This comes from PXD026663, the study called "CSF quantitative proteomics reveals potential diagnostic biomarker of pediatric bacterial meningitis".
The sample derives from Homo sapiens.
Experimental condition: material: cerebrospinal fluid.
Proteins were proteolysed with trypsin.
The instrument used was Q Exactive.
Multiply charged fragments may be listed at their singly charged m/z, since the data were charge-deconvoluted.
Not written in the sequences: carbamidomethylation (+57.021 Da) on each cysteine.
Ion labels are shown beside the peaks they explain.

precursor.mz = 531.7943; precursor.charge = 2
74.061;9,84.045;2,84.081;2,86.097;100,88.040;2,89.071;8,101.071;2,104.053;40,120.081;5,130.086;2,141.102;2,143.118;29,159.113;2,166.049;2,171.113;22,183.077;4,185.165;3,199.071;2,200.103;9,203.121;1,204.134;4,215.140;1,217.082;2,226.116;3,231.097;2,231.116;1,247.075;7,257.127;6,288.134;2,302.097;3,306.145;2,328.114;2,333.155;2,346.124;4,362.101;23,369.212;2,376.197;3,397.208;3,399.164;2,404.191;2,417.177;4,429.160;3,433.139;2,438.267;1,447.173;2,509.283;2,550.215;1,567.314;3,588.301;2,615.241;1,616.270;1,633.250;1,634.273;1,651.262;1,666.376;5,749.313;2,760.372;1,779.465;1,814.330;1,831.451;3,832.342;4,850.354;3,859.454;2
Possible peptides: unidentified
Neutral mass: 1061.574 Da